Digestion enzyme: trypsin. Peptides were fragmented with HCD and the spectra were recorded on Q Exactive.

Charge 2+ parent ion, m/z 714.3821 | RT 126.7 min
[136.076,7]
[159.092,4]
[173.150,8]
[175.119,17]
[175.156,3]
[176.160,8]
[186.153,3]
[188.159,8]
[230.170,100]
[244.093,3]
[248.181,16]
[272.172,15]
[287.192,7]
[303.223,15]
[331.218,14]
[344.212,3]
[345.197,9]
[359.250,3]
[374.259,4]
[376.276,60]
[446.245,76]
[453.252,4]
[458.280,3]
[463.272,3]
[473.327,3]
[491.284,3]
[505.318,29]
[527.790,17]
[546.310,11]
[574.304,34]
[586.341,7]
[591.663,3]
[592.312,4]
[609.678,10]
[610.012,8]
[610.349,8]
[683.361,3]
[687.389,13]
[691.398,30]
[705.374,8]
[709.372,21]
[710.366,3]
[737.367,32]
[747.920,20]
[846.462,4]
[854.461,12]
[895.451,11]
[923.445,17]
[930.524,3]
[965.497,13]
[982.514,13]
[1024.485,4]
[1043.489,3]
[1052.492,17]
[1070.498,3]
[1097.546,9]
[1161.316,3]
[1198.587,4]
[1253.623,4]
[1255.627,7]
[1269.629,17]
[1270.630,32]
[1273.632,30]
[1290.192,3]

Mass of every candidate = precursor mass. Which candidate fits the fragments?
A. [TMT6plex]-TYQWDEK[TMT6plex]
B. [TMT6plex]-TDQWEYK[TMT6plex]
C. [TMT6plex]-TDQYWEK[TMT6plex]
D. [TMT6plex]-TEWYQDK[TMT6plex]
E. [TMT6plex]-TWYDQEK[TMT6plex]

[TMT6plex]-TDQYWEK[TMT6plex] (C). Matched b and y ions stand at 6 for A, 8 for B, 12 for C, 4 for D and 6 for E.

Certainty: 99%
Peak assignments:
whole tag	230.170
b2	446.245
y1	376.276
b3	574.304
b4	737.367
y3	691.398
y2	505.318
a4	709.372
b6	1052.492
b5	923.445
a1	303.223
b1	331.218
y5	982.514
y5-NH3	965.497
y4	854.461
a5	895.451
a3	546.310
y6	1097.546
precursor-H2O^2	705.374
Imm-Y	136.076
Imm-W	159.092
int(DQ)	244.093
y1-NH3	359.250